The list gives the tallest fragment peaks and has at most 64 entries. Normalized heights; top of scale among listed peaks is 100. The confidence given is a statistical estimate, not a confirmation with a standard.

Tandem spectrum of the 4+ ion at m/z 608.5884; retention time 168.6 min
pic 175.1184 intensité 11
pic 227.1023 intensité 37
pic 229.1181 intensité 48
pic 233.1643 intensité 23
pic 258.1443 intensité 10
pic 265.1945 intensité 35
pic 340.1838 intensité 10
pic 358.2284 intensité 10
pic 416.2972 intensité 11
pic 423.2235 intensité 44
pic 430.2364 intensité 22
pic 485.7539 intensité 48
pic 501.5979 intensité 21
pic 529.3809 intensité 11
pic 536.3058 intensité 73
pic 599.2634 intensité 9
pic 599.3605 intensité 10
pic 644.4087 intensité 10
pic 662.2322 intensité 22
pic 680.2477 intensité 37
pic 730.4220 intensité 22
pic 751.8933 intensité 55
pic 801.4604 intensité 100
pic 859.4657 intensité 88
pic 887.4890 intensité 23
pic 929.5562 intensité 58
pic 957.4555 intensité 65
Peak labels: [(175.1184, "y1 +R"), (416.2972, "y3 +KI"), (529.3809, "y4 +L"), (265.1945, "y4(2+)"), (644.4087, "y5 +D"), (358.2284, "y6(2+) +A"), (887.4890, "y8 +GD"), (751.8933, "y13(2+)"), (501.5979, "y13(3+)"), (730.4220, "b6"), (801.4604, "b7 +A"), (929.5562, "b8 +K"), (227.1023, "internal PE"), (229.1181, "internal DL"), (340.1838, "internal PEL")]
Best candidate: LRFEALAKPELFEGDADLKIR
Confidence in the match: 90%
Elemental formula: C111H179N29O32 | Theoretical neutral mass: 2430.3271 Da | Bond coverage: 9 of 20 | Protein: Chaperone protein HtpG (htpG, Q88FB9) | Location: 49-69 | Species: Pseudomonas putida | Precursor neutral mass: 2430.324 Da | Order taken from the database: L1-L6, P9-E13, G14-D15, K19-I20

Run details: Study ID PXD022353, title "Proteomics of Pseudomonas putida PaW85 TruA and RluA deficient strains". The sample comes from Pseudomonas putida KT2440. Experimental condition: strain: PaW85 (KT2440 isogenic); material: whole cells; genotype: wild type; medium: M9 glucose + casamino acids; time: mid-log phase. Proteins were digested with trypsin. The mass spectrometer was LTQ Orbitrap XL.